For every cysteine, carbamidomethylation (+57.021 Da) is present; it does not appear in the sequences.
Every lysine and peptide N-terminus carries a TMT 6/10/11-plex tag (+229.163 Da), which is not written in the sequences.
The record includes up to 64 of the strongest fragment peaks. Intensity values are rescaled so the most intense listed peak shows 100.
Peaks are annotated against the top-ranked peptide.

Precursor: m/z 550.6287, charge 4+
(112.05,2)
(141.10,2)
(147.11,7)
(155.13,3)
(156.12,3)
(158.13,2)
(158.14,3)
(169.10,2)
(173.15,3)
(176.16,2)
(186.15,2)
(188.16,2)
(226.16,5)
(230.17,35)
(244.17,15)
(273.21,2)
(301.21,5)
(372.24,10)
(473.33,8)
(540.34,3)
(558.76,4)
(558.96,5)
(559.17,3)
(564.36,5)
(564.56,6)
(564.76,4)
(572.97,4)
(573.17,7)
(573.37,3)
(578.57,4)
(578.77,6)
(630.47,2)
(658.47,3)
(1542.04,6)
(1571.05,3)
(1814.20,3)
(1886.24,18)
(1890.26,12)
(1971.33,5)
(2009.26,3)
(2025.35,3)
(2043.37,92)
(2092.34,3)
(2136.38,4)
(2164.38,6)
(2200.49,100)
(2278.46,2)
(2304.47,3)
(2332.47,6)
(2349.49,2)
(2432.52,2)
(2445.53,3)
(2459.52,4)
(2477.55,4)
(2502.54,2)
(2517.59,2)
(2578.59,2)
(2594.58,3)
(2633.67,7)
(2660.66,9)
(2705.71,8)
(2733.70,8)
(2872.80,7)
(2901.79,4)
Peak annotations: y2+ at 473.33; y8+ at 1542.04; b1+ at 301.21; b2+ at 658.47; a1+ at 273.21; a2+ at 630.47; whole tag at 230.17
Best candidate: AKPVKASKPK 90%
Modifications: only the fixed ones; Calculated monoisotopic mass: 2198.4853 Da; Matched intensity: 12%; Bonds covered: 3 of 9; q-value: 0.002; Source protein: Histone H1.0 (H1-0, P07305); Residues: 165-174; Protein's organism: Homo sapiens; Measured neutral mass: 2198.486 Da

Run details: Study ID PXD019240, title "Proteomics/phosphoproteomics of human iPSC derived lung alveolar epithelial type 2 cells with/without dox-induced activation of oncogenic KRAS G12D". Taxonomy: Homo sapiens. Conditions of this sample: strain: iPSC line with NKX2-1 GFP and SFTPC tdTomato reporters; material: iPSC-derived alveolar epithelial type 2 cells; genotype: doxycycline-inducible KRAS G12D in AAVS1; extract: phosphopeptide enrichment; tmt mix: doxycycline vs vehicle. The peptides result from digestion with trypsin. Run on Q Exactive HF-X. Where isotope peaks gave a fragment's charge, it was converted to its singly charged m/z.